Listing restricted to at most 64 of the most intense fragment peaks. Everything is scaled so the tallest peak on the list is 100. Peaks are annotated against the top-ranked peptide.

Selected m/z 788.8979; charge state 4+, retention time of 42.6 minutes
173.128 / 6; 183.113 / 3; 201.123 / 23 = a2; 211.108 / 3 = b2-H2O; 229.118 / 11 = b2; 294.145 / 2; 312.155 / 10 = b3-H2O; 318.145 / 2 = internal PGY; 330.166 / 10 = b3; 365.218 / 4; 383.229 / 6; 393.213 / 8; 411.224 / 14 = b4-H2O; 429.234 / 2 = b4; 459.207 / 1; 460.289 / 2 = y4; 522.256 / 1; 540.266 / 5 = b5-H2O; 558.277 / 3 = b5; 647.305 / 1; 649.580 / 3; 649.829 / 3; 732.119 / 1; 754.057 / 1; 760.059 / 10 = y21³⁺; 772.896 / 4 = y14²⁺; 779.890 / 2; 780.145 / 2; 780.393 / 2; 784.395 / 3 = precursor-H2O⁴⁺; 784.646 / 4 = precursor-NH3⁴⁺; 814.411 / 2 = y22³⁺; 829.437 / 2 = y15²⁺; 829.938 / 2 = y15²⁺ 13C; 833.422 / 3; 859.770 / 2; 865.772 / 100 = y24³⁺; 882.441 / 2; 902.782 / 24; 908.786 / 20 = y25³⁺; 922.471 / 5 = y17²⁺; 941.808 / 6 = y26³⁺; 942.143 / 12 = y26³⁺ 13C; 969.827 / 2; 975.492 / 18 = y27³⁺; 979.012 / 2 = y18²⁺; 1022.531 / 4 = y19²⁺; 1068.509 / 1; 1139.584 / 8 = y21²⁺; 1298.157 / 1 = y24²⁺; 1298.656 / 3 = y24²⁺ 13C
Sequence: EVTVEPGYPHSLGELGSC(+57.02)LPREGIDTALR
Estimated probability: 90%
Could also be: none found
Modified residues: carbamidomethylation on C18; Formula: C136H218N38O46S; Error: +0.5 ppm; Intensity explained: 78%; Observed mass: 3151.562 Da

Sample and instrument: Experimental condition: run type: standard. Precursor fragmentation: HCD. The peptides are synthetic standards.